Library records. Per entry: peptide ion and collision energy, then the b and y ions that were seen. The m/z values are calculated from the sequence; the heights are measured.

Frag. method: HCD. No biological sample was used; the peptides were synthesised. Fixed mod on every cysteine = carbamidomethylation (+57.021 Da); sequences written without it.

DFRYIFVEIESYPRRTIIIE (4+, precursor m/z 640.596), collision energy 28
148.060	13	y1
261.145	2	y2
263.103	2	b2
348.179	2	b5++
421.713	8	b6++
471.248	6	b7++
497.284	2	y12+++
535.769	4	b8++
573.321	5	y14+++
582.267	7	b4
592.311	1	b9++
622.344	5	y15+++
624.359	14	y10++
688.880	37	y11++
695.351	30	b5
745.422	61	y12++
766.427	4	y18+++
767.079	6	b18+++
804.774	7	b19+++
809.944	100	y13++
815.449	1	y19+++
842.420	40	b6
859.478	46	y14++
933.012	17	y15++
941.488	11	b7
1070.531	7	b8

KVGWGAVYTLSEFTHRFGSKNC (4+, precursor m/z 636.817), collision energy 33
179.048	63	y1
228.171	4	b2
285.192	2	b3
293.091	17	y2
300.169	2	b6++
349.703	1	b7++
418.533	2	y10+++
421.186	5	y3
431.235	2	b8++
434.708	2	y7++
461.547	1	y11+++
481.758	7	b9++
490.558	8	y12+++
503.238	9	y8++
508.218	3	y4
528.293	6	b5
553.762	16	y9++
561.935	4	y14+++
565.240	4	y5
599.330	36	b6
616.290	4	y15+++
627.296	29	y10++
691.817	19	y11++
698.398	51	b7
712.308	6	y6
735.333	100	y12++
789.406	2	b21+++
791.875	38	y13++
842.399	36	y14++
861.462	14	b8
868.409	7	y7
923.931	16	y15++
962.509	12	b9
973.465	3	y16++
1005.468	4	y8
1037.494	3	y18++
1075.594	2	b10
1106.516	4	y9
1253.584	2	y10

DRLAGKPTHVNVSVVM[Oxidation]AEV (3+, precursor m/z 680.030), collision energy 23
118.086	8	y1
247.129	8	y2
318.166	11	y3
465.201	8	y4
538.304	3	b10++
564.270	6	y5
644.860	8	b12++
688.376	11	b13++
737.910	58	b14++
787.444	100	b15++
860.962	97	b16++
896.480	56	b17++
961.002	22	b18++

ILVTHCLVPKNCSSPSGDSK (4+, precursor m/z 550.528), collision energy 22
227.175	18	b2
234.145	8	y2
295.643	11	y6++
419.236	4	b7++
468.770	6	b8++
493.225	2	y5
508.267	2	b13+++
537.278	2	b14+++
590.278	21	y6
591.607	5	y16+++
625.289	9	y17+++
632.285	27	y12++
658.312	100	y18+++
677.310	3	y7
681.820	2	y13++
696.007	34	y19+++
718.381	2	b12++
724.381	2	b6
738.362	2	y14++
761.897	2	b13++
805.413	2	b14++
818.377	3	y15++
837.465	4	b7
936.534	5	b8

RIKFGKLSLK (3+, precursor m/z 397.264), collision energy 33
147.113	100	y1
260.197	28	y2
270.192	33	b2
273.182	23	b4++
294.708	4	y5++
301.692	7	b5++
323.218	8	y6++
347.229	52	y3
365.740	81	b6++
396.753	9	y7++
398.287	93	b3
422.282	46	b7++
460.313	58	y4
460.800	2	y8++
465.798	69	b8++
522.340	38	b9++
545.356	14	b4
588.408	12	y5
602.377	40	b5
645.429	41	y6
730.472	32	b6
792.498	12	y7
843.556	13	b7
920.593	2	y8
930.588	8	b8

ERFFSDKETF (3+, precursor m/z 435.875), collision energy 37
166.086	92	y1
267.134	7	y2
286.151	100	b2
433.219	60	b3
455.725	2	b7++
520.246	10	b8++
524.271	10	y4
580.288	27	b4
667.320	11	b5
726.330	7	y6
782.347	45	b6
910.442	5	b7